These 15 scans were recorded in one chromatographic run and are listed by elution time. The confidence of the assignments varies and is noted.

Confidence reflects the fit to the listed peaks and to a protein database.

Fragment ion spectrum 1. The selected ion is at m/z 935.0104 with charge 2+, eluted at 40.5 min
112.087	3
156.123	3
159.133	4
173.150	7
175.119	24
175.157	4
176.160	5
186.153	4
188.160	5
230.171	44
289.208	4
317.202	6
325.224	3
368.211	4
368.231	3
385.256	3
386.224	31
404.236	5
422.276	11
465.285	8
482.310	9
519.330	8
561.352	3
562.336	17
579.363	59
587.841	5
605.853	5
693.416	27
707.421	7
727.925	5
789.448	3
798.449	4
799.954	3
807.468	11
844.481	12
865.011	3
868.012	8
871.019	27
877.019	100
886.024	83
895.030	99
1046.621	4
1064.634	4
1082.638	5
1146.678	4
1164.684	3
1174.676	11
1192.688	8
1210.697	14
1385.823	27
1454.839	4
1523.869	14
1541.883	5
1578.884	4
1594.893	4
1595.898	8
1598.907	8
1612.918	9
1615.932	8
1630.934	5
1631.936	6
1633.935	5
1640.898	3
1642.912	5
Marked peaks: 175.119 y1 +R, 385.256 y3 +PI, 482.310 y4 +P, 579.363 y5 +P, 707.421 y6 +Q, 844.481 y7 +H, 1385.823 y10 +PSK(+229.16), 693.416 y10++, 317.202 b1 +(+229.16)-S, 368.231 y3-NH3, 465.285 y4-NH3, 562.336 y5-NH3, 1454.839 y11-H3PO4, 727.925 y11-H3PO4++, 386.224 b2-H3PO4, 1064.634 b6-H3PO4, 1192.688 b7-H3PO4, 289.208 a1, 886.024 precursor-H3PO4++, 807.468 internal PSK(+229.16)HQ, 112.087 Imm-R-NH3, 230.171 cleaved tag
Peptide: (+229.16)-SS(+79.97)PSK(+229.16)HQPPPIR (0.99)

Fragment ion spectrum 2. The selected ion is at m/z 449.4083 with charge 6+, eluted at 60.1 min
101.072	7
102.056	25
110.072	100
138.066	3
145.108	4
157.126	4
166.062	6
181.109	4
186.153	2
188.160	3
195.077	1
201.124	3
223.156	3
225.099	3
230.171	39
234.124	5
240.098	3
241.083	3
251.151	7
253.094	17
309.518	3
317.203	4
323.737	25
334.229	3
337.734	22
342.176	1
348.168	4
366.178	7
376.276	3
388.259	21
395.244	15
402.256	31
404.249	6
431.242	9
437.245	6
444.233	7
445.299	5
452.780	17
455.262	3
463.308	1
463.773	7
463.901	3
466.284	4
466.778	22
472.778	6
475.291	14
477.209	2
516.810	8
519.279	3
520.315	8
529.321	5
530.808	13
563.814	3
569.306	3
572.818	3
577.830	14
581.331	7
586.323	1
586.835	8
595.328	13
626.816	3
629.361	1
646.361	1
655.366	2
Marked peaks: 376.276 y1 +K(+229.16), 463.308 y2 +S, 444.233 y5++ +ST(+79.97)R, 342.176 y6+++ +H, 569.306 y7++ +I, 626.816 y8++ +D, 463.901 y9+++ +H, 317.203 b1 +(+229.16)-S, 337.734 b2++ +K(+229.16), 402.256 b3++ +E, 466.778 b4++ +E, 530.808 b5++ +Q, 595.328 b6++ +E, 445.299 y2-H2O, 223.156 y2-H2O++, 395.244 y5-H3PO4++, 463.773 y6-H3PO4++, 520.315 y7-H3PO4++, 577.830 y8-H3PO4++, 646.361 y9-H3PO4++, 586.323 b6-H2O++, 225.099 internal HS, 251.151 internal LH, 253.094 internal HD, 366.178 internal LHD, 101.072 Imm-Q, 102.056 Imm-E, 110.072 Imm-H, 230.171 cleaved tag
Peptide: (+229.16)-SK(+229.16)EEQELHDIHST(+79.97)RSK(+229.16) (0.40); (+229.16)-SK(+229.16)EEQELHDIHS(+79.97)TRSK(+229.16) (0.40); (+229.16)-SK(+229.16)EEQELHDIHSTRS(+79.97)K(+229.16) (0.15)

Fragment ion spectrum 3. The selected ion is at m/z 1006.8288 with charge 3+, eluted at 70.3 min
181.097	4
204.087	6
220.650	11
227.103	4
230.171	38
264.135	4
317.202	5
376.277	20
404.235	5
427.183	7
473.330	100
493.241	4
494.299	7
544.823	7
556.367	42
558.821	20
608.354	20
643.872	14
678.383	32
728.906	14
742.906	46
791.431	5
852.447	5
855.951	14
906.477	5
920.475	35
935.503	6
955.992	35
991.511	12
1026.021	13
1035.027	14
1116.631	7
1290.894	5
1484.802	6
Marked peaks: 376.277 y1 +K(+229.16), 473.330 y2 +P, 852.447 y5 +PTT(+79.97), 317.202 b1 +(+229.16)-S, 404.235 b2 +S, 494.299 b5++ +PK(+229.16)E, 1116.631 b6 +E, 558.821 b6++, 608.354 b7++ +V, 643.872 b8++ +A, 556.367 y3-H3PO4, 678.383 b9-H3PO4++, 1484.802 b10-H3PO4, 742.906 b10-H3PO4++, 791.431 b11-H3PO4++, 855.951 b12-H3PO4++, 920.475 b13-H3PO4++, 955.992 b14-H3PO4++, 991.511 b15-H3PO4++, 1035.027 b16-H3PO4++, 227.103 internal EP, 427.183 internal PEEA, 230.171 cleaved tag
Peptide: (+229.16)-SSPK(+229.16)EEVAS(+79.97)EPEEAASPTT(+79.97)PK(+229.16) (0.98)

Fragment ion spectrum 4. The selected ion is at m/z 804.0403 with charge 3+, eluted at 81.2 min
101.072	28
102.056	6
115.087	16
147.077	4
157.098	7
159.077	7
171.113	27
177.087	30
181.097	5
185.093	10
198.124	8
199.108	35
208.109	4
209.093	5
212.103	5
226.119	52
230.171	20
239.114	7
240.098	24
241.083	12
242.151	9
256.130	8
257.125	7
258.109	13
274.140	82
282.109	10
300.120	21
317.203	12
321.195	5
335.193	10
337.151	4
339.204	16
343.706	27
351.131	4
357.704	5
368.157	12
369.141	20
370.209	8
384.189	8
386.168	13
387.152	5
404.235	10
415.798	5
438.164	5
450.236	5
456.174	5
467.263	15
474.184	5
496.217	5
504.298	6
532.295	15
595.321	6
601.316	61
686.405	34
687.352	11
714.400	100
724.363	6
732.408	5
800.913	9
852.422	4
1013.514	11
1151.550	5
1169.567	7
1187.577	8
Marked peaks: 177.087 y2 +TG, 274.140 y3 +P, 317.203 b1 +(+229.16)-S, 404.235 b2 +S, 532.295 b3 +Q, 732.408 b5 +SL, 159.077 y2-H2O, 256.130 y3-H2O, 384.189 y4-H2O, 601.316 b4-H2O, 714.400 b5-H2O, 1013.514 b8-H2O, 1187.577 b10-H3PO4, 504.298 a3, 282.109 internal PSD-H2O, 300.120 internal PSD, 339.204 internal PQL, 368.157 internal QQE-H2O, 370.209 internal QLQ, 386.168 internal QQE, 387.152 internal PSDS, 467.263 internal PQLQ, 595.321 internal PQLQQ, 724.363 internal PQLQQE, 101.072 Imm-Q, 102.056 Imm-E, 230.171 cleaved tag
Peptide: (+229.16)-SSQSLPSDSS(+79.97)PQLQQEQPTG (0.35); (+229.16)-SSQS(+79.97)LPSDSSPQLQQEQPTG (0.35); (+229.16)-SSQSLPS(+79.97)DSSPQLQQEQPTG (0.10); (+229.16)-SSQSLPSDS(+79.97)SPQLQQEQPTG (0.10)

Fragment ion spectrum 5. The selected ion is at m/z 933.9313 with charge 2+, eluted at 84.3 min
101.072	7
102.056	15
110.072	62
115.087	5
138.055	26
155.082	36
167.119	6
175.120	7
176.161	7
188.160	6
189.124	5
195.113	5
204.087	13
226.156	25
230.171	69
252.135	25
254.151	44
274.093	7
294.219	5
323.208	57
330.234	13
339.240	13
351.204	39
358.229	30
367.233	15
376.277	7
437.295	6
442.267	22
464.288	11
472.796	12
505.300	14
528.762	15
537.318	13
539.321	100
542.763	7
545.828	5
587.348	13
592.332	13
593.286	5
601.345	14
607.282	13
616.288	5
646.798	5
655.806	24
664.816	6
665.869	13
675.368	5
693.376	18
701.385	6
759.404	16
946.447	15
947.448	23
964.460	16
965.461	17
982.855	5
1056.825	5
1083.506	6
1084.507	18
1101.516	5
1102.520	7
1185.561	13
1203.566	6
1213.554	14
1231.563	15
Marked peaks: 189.124 y2 +LG, 442.267 y5 +PGV, 539.321 y6 +P, 358.229 b1 +(+229.16)-Q, 505.300 b2 +F, 592.332 b3 +S, 693.376 b4 +T, 675.368 b4-H2O, 964.460 b7-H3PO4, 1101.516 b8-H3PO4, 330.234 a1, 252.135 internal PPG, 254.151 internal PGV, 351.204 internal PPGV, 367.233 internal PGVL, 464.288 internal PPGVL, 101.072 Imm-Q, 102.056 Imm-E, 110.072 Imm-H, 230.171 cleaved tag, 965.461 b7-H3PO4 13C, 1102.520 b8-H3PO4 13C
Peptide: (+229.16)-QFSTSS(+79.97)DHEPPGVLG (0.50); (+229.16)-QFSTS(+79.97)SDHEPPGVLG (0.45)

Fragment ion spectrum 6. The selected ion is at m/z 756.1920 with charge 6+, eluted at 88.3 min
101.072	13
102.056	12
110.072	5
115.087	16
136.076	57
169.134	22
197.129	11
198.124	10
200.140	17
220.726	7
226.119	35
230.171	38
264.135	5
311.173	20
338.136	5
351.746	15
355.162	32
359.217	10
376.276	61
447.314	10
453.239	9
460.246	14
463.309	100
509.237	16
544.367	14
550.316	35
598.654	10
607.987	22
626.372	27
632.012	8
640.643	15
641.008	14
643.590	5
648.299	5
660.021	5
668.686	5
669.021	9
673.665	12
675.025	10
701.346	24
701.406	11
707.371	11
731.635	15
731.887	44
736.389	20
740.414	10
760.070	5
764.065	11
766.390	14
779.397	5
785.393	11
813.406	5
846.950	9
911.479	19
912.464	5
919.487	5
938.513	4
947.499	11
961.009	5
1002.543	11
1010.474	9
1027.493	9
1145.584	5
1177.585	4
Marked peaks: 376.276 y1 +K(+229.16), 463.309 y2 +S, 626.372 y3 +Y, 740.414 y4 +N, 912.464 y6 +GD, 1027.493 y7 +D, 509.237 b6++, 640.643 b12+++, 673.665 b13+++ +V, 1010.474 y7-NH3, 359.217 b4-H3PO4++, 919.487 b6-H3PO4, 460.246 b6-H3PO4++, 846.950 b11-H3PO4++, 911.479 b12-H3PO4++, 961.009 b13-H3PO4++, 1177.585 b17-H3PO4++, 311.173 internal PVN, 355.162 internal PQE, 101.072 Imm-Q, 102.056 Imm-E, 136.076 Imm-Y, 230.171 cleaved tag
Peptide: (+229.16)-RYVS(+79.97)SDGTEK(+229.16)EEVTM(+15.99)QGM(+15.99)PQEPVNIEDGDNYSK(+229.16) (0.85); (+229.16)-RYVSS(+79.97)DGTEK(+229.16)EEVTM(+15.99)QGM(+15.99)PQEPVNIEDGDNYSK(+229.16) (0.05)
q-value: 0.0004

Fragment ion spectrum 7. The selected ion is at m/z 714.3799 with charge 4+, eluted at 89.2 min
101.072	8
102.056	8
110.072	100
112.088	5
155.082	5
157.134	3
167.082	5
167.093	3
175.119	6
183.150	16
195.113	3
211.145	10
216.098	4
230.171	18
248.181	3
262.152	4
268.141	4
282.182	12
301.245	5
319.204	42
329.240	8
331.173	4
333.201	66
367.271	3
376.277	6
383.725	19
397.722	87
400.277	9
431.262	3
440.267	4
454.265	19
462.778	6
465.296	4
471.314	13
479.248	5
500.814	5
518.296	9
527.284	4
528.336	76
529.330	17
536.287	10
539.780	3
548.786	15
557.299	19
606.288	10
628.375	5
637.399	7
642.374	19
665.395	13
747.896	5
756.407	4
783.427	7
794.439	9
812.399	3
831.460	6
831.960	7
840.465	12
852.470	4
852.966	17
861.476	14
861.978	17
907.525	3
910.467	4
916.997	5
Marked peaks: 175.119 y1 +R, 262.152 y2 +S, 606.288 y10++, 910.467 y16++, 329.240 b1 +(+229.16)-V, 400.277 b2 +A, 471.314 b3 +A, 528.336 b4 +G, 665.395 b5 +H, 333.201 b5++, 794.439 b6 +E, 397.722 b6++, 907.525 b7 +L, 454.265 b7++, 518.296 b8++ +Q, 331.173 y3-H3PO4, 557.299 y10-H3PO4++, 756.407 y14-H3PO4++, 861.476 y16-H3PO4++, 301.245 a1, 637.399 a5, 183.150 internal PL-CO, 211.145 internal PL, 282.182 internal PLA, 101.072 Imm-Q, 102.056 Imm-E, 110.072 Imm-H, 112.088 Imm-R-NH3, 230.171 cleaved tag, 861.978 y16-H3PO4++ 13C
Peptide: (+229.16)-VAAGHELQPLAIVDQRPSSRAS(+79.97)SR (0.45); (+229.16)-VAAGHELQPLAIVDQRPSS(+79.97)RASSR (0.20); (+229.16)-VAAGHELQPLAIVDQRPS(+79.97)SRASSR (0.20); (+229.16)-VAAGHELQPLAIVDQRPSSRASS(+79.97)R (0.10)

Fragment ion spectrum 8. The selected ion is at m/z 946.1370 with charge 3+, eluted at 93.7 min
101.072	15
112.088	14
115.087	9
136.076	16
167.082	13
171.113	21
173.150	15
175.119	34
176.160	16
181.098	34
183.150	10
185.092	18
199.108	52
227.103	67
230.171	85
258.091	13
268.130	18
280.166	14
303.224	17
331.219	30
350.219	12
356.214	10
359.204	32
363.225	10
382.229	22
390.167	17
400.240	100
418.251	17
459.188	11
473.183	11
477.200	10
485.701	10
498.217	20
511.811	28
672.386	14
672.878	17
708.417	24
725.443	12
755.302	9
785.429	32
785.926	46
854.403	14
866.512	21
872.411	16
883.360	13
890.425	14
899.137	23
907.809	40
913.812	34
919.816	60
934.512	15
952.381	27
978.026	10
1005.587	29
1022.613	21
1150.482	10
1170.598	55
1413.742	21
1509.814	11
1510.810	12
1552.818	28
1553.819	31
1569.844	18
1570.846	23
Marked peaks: 175.119 y1 +R, 359.204 y3 +PS, 725.443 y6 +PIR, 363.225 y6++, 1022.613 y9 +PSL, 511.811 y9++, 1569.844 y14, 785.429 y14++, 331.219 b1 +(+229.16)-T, 498.217 b2 +S(+79.97), 755.302 b4 +PC(+57.02), 883.360 b5 +Q, 708.417 y6-NH3, 1005.587 y9-NH3, 1552.818 y14-NH3, 400.240 b2-H3PO4, 872.411 b6-H3PO4, 952.381 b6-H2O, 1150.482 b8-H2O, 303.224 a1, 390.167 internal PEY, 473.183 internal PC(+57.02)QS, 477.200 internal PEYS, 101.072 Imm-Q, 112.088 Imm-R-NH3, 136.076 Imm-Y, 230.171 cleaved tag, 785.926 y14++ 13C, 1553.819 y14-NH3 13C, 1570.846 y14 13C
Peptide: (+229.16)-TS(+79.97)PC(+57.02)QSPTVPEYSAPSLPIRPSR (0.98)
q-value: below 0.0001

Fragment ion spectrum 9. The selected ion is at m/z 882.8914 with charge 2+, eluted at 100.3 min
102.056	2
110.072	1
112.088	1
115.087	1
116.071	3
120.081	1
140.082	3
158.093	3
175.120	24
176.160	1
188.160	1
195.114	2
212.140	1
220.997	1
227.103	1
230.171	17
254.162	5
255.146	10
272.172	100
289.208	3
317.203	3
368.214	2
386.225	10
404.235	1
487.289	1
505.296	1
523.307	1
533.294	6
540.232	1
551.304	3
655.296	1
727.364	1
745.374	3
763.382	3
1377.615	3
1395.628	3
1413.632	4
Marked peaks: 175.120 y1 +R, 272.172 y2 +P, 317.203 b1 +(+229.16)-S, 404.235 b2 +S, 551.304 b3 +F, 763.382 b5 +PD, 158.093 y1-NH3, 254.162 y2-H2O, 255.146 y2-NH3, 386.225 b2-H2O, 533.294 b3-H2O, 745.374 b5-H2O, 1395.628 b11-H3PO4, 289.208 a1, 523.307 a3, 102.056 Imm-E, 112.088 Imm-R-NH3, 120.081 Imm-F, 230.171 cleaved tag
Peptide: (+229.16)-SSFPDS(+79.97)TEAFDPR (0.60); (+229.16)-SSFPDST(+79.97)EAFDPR (0.40)

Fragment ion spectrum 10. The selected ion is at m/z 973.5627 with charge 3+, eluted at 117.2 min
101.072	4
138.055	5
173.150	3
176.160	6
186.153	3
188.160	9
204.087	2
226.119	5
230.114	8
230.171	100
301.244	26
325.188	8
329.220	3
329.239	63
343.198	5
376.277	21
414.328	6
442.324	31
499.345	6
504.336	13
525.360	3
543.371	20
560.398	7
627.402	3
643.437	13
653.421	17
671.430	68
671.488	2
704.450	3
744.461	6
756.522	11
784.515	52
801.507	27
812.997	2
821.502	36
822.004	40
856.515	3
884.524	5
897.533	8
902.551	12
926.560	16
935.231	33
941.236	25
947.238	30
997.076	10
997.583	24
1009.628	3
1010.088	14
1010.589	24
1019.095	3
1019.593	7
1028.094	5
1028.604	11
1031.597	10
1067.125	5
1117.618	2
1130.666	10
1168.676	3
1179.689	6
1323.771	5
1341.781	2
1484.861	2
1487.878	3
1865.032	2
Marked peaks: 376.277 y1 +K(+229.16), 504.336 y2 +Q, 704.450 y4 +SL, 801.507 y5 +P, 902.551 y6 +T, 1031.597 y7 +E, 1130.666 y8 +V, 744.461 y9++ +K(+229.16), 821.502 y11++ +PG, 329.239 b1 +(+229.16)-V, 442.324 b2 +I, 543.371 b3 +T, 671.430 b4 +Q, 784.515 b5 +I, 1009.628 b8 +PGA, 812.997 y11-NH3++, 1019.095 y16-H3PO4++, 525.360 b3-H2O, 653.421 b4-H2O, 1179.689 b10-H3PO4, 1010.589 b16-H3PO4++, 301.244 a1, 414.328 a2, 643.437 a4, 756.522 a5, 226.119 internal PGA, 230.114 internal TQ, 325.188 internal ITQ-H2O, 343.198 internal ITQ, 101.072 Imm-Q, 230.171 cleaved tag, 822.004 y11++ 13C
Peptide: (+229.16)-VITQIPGATS(+79.97)PGK(+229.16)VETPSLQK(+229.16) (0.80); (+229.16)-VITQIPGAT(+79.97)SPGK(+229.16)VETPSLQK(+229.16) (0.20)

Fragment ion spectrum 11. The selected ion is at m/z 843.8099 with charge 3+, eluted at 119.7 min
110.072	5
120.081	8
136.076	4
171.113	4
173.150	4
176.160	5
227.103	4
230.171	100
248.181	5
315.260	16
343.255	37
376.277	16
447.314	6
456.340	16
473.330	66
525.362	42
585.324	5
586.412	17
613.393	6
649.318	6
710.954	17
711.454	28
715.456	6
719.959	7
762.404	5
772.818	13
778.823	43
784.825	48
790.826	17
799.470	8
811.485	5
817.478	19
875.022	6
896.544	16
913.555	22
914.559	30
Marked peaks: 376.277 y1 +K(+229.16), 473.330 y2 +P, 586.412 y3 +L, 715.456 y4 +E, 913.555 y6 +PT, 343.255 b1 +(+229.16)-L, 456.340 b2 +L, 817.478 y10-H2O++, 525.362 b3-H3PO4, 315.260 a1, 230.171 cleaved tag
Peptide: (+229.16)-LLS(+79.97)PGTSK(+229.16)IT(+79.97)PTELPK(+229.16) (0.60); (+229.16)-LLS(+79.97)PGTS(+79.97)K(+229.16)ITPTELPK(+229.16) (0.20); (+229.16)-LLS(+79.97)PGT(+79.97)SK(+229.16)ITPTELPK(+229.16) (0.10)

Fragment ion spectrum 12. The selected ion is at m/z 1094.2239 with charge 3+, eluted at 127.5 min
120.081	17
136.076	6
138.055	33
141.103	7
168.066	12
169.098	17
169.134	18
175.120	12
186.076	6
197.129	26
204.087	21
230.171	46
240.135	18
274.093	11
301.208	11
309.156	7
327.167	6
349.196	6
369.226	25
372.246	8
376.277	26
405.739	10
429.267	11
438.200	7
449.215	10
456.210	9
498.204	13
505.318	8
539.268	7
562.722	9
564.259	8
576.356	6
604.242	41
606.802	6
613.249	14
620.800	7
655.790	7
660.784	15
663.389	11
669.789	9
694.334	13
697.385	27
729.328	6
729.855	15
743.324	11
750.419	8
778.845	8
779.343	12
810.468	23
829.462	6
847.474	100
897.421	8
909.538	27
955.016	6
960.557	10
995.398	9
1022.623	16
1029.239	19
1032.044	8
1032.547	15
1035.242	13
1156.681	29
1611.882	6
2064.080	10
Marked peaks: 175.120 y1 +R, 369.226 y3 +PP, 301.208 b1 +(+229.16)-A, 372.246 b2 +A, 429.267 b3 +G, 697.385 b6 +PGN, 810.468 b7 +L, 909.538 b8 +V, 1022.623 b9 +L, 230.171 cleaved tag
Peptide: (+229.16)-AAGPGNLVLPGS(+79.97)LTAS(+79.97)LEC(+57.02)VK(+229.16)EEPPR (0.35); (+229.16)-AAGPGNLVLPGS(+79.97)LT(+79.97)ASLEC(+57.02)VK(+229.16)EEPPR (0.30); (+229.16)-AAGPGNLVLPGSLT(+79.97)AS(+79.97)LEC(+57.02)VK(+229.16)EEPPR (0.25)

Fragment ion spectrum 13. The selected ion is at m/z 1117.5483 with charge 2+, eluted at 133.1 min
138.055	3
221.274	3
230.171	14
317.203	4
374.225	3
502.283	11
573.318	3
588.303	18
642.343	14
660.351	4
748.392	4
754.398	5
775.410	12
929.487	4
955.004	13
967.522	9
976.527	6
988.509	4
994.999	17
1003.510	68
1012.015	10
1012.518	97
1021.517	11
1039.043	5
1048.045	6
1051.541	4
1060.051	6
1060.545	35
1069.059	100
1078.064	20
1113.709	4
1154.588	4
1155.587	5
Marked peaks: 588.303 y5, 1154.588 y10, 317.203 b1 +(+229.16)-S, 374.225 b2 +G, 502.283 b3 +Q, 573.318 b4 +A, 660.351 b5 +S, 642.343 b5-H2O, 230.171 cleaved tag
Peptide: (+229.16)-SGQASPS(+79.97)RPESPRPPFDL (0.65); (+229.16)-SGQAS(+79.97)PSRPESPRPPFDL (0.15); (+229.16)-SGQASPSRPES(+79.97)PRPPFDL (0.10)

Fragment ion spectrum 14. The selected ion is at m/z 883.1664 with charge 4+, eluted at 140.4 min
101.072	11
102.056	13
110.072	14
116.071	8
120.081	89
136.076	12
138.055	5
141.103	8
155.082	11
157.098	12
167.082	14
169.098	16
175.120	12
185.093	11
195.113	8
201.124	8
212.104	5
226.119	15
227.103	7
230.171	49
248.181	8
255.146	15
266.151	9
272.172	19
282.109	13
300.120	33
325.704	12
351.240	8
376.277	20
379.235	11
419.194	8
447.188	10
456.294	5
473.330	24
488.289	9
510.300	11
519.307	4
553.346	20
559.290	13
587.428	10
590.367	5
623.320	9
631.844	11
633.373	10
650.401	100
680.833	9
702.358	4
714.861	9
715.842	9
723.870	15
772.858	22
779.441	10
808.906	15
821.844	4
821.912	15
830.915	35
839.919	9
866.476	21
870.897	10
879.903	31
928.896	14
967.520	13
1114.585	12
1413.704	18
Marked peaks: 175.120 y1 +R, 272.172 y2 +P, 456.294 y4 +AL, 553.346 y5 +P, 650.401 y6 +P, 325.704 y6++, 779.441 y7 +E, 866.476 y8 +S, 967.520 y9 +T, 1114.585 y10 +F, 1413.704 y13 +PSD, 587.428 b1 +(+229.16)-K(+229.16), 559.290 b5++, 623.320 b6++ +Q, 680.833 b7++ +D, 821.844 b9++ +S(+79.97)D, 928.896 b11++ +VD, 255.146 y2-NH3, 633.373 y6-NH3, 510.300 b5-H3PO4++, 631.844 b7-H3PO4++, 772.858 b9-H3PO4++, 879.903 b11-H3PO4++, 141.103 internal PA-CO, 157.098 internal PS-CO, 167.082 internal PS-H2O, 169.098 internal PA, 185.093 internal PS, 195.113 internal PP, 227.103 internal EP, 266.151 internal PPA, 282.109 internal PSD-H2O, 300.120 internal PSD, 379.235 internal PPAL, 447.188 internal FPSD, 101.072 Imm-Q, 102.056 Imm-E, 120.081 Imm-F, 230.171 cleaved tag
Peptide: (+229.16)-K(+229.16)TS(+79.97)FDQDS(+79.97)DVDIFPSDFTSEPPALPR (0.65); (+229.16)-K(+229.16)T(+79.97)SFDQDS(+79.97)DVDIFPSDFTSEPPALPR (0.35)

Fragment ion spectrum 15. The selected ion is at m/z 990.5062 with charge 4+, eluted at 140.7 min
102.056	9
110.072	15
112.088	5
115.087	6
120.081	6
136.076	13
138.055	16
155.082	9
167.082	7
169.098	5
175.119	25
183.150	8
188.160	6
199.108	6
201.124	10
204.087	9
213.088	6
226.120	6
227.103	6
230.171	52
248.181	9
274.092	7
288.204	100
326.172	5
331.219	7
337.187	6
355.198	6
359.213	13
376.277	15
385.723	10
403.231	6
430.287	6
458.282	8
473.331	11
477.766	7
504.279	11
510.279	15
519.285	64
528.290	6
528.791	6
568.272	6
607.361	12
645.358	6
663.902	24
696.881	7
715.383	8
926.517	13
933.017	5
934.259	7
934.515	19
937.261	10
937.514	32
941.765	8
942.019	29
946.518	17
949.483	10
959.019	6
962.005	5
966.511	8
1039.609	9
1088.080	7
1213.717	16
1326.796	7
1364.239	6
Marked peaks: 175.119 y1 +R, 288.204 y2 +L, 403.231 y3 +D, 645.358 y5 +IE, 1213.717 y8 +PNK(+229.16), 607.361 y8++, 1326.796 y9 +I, 663.902 y9++, 959.019 y15++, 359.213 b1 +(+229.16)-E, 458.282 b2 +V, 385.723 b5-H3PO4++, 477.766 b7-H3PO4++, 568.272 b8-H3PO4++, 331.219 a1, 430.287 a2, 326.172 internal DIP, 355.198 internal PGLS, 926.517 internal PNK(+229.16)IED, 102.056 Imm-E, 112.088 Imm-R-NH3, 230.171 cleaved tag
Peptide: (+229.16)-EVS(+79.97)SRPST(+79.97)PGLSVVSGISATSEDIPNK(+229.16)IEDLR (0.25); (+229.16)-EVSS(+79.97)RPST(+79.97)PGLSVVSGISATSEDIPNK(+229.16)IEDLR (0.20); (+229.16)-EVS(+79.97)SRPSTPGLS(+79.97)VVSGISATSEDIPNK(+229.16)IEDLR (0.10); (+229.16)-EVS(+79.97)SRPSTPGLSVVS(+79.97)GISATSEDIPNK(+229.16)IEDLR (0.05)

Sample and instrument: Organism: Mus musculus. Experimental condition: method: TMT labelled, phosphopeptide enrichment, LC-MS/MS. Protein digestion was performed with trypsin. Dissociation method: HCD.